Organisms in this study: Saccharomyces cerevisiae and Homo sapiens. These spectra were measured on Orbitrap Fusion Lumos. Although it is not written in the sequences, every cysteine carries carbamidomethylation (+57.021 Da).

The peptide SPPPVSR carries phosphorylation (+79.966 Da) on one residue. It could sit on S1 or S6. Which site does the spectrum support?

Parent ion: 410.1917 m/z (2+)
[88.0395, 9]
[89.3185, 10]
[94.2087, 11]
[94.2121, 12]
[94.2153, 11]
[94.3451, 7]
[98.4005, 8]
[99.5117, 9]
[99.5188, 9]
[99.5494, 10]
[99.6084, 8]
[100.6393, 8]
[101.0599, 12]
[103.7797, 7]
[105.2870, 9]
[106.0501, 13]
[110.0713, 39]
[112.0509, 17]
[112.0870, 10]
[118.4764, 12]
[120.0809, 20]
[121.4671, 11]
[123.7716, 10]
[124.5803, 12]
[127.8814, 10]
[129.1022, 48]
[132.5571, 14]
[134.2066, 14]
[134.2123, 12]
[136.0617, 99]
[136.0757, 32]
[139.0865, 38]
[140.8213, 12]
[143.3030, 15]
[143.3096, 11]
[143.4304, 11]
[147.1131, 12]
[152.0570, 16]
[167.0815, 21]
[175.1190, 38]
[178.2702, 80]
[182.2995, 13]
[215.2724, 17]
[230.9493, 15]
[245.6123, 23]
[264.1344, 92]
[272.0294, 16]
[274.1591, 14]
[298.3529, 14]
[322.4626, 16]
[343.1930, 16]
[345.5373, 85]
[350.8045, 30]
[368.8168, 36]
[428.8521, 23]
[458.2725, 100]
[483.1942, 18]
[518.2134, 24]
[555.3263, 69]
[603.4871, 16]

The answer is S1, corresponding to S[Phospho]PPPVSR. The assignment to S1 agrees with y4 at 458.2725 and y5 at 555.3263, while the assignment to S6 does not.

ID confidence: very high
Assignments: 112.0870: immonium R-NH3, 167.0815: b2-H3PO4, 175.1190: y1, 264.1344: b3-H3PO4, 458.2725: y4, 555.3263: y5